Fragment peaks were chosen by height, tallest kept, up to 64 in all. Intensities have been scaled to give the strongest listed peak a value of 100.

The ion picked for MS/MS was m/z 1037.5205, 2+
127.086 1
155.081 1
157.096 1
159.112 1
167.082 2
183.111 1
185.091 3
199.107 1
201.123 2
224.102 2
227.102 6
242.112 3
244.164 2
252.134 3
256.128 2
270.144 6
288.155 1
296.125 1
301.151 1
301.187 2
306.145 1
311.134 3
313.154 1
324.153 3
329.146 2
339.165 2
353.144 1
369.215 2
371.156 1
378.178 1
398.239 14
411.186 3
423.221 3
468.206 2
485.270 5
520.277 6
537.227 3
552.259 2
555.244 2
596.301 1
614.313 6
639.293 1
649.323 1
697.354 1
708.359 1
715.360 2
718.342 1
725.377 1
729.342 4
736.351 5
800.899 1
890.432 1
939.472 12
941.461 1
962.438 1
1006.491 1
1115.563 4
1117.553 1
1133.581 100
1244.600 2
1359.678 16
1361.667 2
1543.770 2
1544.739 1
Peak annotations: y2 at 244.164; y3 at 301.187; y4 at 398.239; y5 at 485.270; y6 at 614.313; y7 at 729.342; y9 at 939.472; y11 at 1133.581; y13 at 1359.678; y15 at 1543.770; y16 2+ at 800.899; b2 at 201.123; b3 at 288.155; b8 at 715.360; b10 at 941.461; y6-H2O at 596.301; y11-H2O at 1115.563; b2-H2O at 183.111; b3-H2O at 270.144; b4-H2O at 369.215; b8-H2O at 697.354; b12-H2O at 1117.553; GP-CO internal at 127.086; GP internal at 155.081; PS-CO internal at 157.096; PS-H2O internal at 167.082; PS internal at 185.091; PE-CO internal at 199.107; SGP-H2O internal at 224.102; PE internal at 227.102; SGP internal at 242.112; PGP internal at 252.134; PEP-H2O internal at 306.145; PEP internal at 324.153; SGPS internal at 329.146; GPSP internal at 339.165; ESPG internal at 371.156; PSPE internal at 411.186; PPLD internal at 423.221; PPPLD internal at 520.277; PPLDES internal at 639.293
Best hit: LSSVSGPSPEPPPLDESPGPK, very high
Error: -0.1 ppm
Matched intensity: 85%
Bond coverage: 13 of 20
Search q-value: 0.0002
Observed mass: 2073.026 Da

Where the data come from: The sample: material: cells. Digestion was done with trypsin. These spectra were measured on Orbitrap Fusion Lumos.